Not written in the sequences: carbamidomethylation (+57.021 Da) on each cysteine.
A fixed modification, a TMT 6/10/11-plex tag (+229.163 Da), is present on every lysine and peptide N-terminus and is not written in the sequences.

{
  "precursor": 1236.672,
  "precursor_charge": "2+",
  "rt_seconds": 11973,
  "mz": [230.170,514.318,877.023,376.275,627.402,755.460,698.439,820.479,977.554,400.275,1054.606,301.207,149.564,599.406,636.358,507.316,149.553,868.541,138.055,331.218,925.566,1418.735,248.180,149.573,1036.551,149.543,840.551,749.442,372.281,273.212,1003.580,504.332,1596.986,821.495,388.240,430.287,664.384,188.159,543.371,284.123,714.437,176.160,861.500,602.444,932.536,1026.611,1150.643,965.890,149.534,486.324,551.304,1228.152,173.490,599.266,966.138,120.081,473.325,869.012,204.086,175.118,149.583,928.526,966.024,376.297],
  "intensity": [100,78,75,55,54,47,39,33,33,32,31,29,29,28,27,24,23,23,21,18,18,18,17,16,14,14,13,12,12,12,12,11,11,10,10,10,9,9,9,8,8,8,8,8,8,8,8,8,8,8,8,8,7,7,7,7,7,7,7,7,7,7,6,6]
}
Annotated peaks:
376.275	y1
507.316	y2
636.358	y3
749.442	y4
820.479	y5
1036.551	y7
1418.735	y11
301.207	b1
400.275	b2
514.318	b3
627.402	b4
698.439	b5
755.460	b6
868.541	b7
925.566	b8
1054.606	b9
273.212	a1
372.281	a2
486.324	a3
599.406	a4
840.551	a7
1026.611	a9
1228.152	p-NH3²⁺
284.123	internal-GEP
599.266	internal-PGEVTD
230.170	cleaved tag
Plausible peptides:
#1 AVNIAGIGEPGEVTDAIEMK [very high]
Mods: only the fixed ones | Elemental formula: C102[13C]8H184N24[15N]2O35S | Calculated monoisotopic mass: 2471.3347 Da | Explained intensity: 61% | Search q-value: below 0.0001

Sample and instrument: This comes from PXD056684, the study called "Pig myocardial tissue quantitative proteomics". Organism of origin: Sus scrofa domesticus. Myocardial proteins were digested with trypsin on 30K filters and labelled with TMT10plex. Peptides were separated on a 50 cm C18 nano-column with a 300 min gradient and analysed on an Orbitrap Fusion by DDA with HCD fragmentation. Experimental condition: strain: Large White; material: myocardial tissue. Digestion: trypsin. Instrument and fragmentation method: Orbitrap Fusion, HCD.